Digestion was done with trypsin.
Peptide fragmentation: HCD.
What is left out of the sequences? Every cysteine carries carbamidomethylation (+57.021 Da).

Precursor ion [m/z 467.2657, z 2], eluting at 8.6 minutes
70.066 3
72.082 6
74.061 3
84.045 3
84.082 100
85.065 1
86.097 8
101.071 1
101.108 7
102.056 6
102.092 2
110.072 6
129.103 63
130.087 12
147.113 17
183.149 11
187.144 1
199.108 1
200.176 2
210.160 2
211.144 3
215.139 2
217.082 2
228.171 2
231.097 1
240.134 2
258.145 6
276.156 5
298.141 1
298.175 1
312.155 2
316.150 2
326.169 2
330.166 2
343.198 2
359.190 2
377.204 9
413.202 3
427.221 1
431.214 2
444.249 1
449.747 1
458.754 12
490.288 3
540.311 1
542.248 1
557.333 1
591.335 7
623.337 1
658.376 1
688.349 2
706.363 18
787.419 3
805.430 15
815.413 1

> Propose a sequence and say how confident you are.
#1 KVDTLTEK | 99%

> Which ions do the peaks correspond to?
- imm(V), 72.082
- imm(T), 74.061
- imm(E-H2O), 84.045
- imm(K-NH3), 84.082
- imm(L/I), 86.097
- a1+, 101.108
- imm(E), 102.056
- y1-H2O+, 129.103
- y1-NH3+, 130.087
- y1+, 147.113
- a2+, 200.176
- b2-H2O+, 210.160
- b2-NH3+, 211.144
- b2+, 228.171
- y2-H2O+, 258.145
- y2+, 276.156
- int VDT-H2O, 298.141
- int DTL-H2O, 312.155
- int VDT, 316.150
- b3-NH3+, 326.169
- int DTL, 330.166
- b3+, 343.198
- y3-H2O+, 359.190
- y3+, 377.204
- b4-NH3+, 427.221
- int DTLT, 431.214
- b4+, 444.249
- p-NH3++, 458.754
- y4+, 490.288
- b5+, 557.333
- y5+, 591.335
- b6+, 658.376
- y6-H2O+, 688.349
- y6+, 706.363
- b7+, 787.419
- y7+, 805.430